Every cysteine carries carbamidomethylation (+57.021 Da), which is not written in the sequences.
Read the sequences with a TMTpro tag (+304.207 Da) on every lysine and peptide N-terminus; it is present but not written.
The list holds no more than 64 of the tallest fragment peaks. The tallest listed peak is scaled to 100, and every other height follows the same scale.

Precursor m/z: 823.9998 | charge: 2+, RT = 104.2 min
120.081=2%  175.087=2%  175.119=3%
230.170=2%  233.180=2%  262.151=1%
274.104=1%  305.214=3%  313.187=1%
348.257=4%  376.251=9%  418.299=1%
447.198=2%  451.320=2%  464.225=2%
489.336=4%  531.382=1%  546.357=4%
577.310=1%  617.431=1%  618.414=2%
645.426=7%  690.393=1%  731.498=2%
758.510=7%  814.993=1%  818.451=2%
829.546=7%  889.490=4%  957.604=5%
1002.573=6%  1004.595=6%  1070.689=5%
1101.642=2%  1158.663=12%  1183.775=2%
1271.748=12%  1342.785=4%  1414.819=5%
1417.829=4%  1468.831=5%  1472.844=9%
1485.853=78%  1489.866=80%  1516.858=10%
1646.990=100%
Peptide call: ALGVLAQLIW(ox)SR
Conf.: highly likely, 90%
Modified residues: oxidation on W10
Bond coverage: 11 of 11
Residues whose order the peaks leave open: none
Peaks accounted for: 175.119 y1 | 262.151 y2 | 305.214 tag ion | 313.187 internal LAQ | 348.257 a1 | 376.251 b1 | 447.198 y3-NH3 | 464.225 y3 | 489.336 b2 | 546.357 b3 | 577.310 y4 | 617.431 a4 | 645.426 b4 | 690.393 y5 | 758.510 b5 | 814.993 precursor-H2O²⁺ | 818.451 y6 | 829.546 b6 | 889.490 y7 | 957.604 b7 | 1002.573 y8 | 1070.689 b8 | 1101.642 y9 | 1158.663 y10 | 1183.775 b9 | 1271.748 y11 | 1646.990 precursor

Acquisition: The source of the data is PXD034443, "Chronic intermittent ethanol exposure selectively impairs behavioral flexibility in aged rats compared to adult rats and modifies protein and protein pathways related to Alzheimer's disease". The sample originates from Rattus norvegicus. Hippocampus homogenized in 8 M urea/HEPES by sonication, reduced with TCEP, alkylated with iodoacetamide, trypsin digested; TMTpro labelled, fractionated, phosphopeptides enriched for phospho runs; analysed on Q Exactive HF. For digestion, trypsin was used. Instrument for these spectra: Q Exactive HF.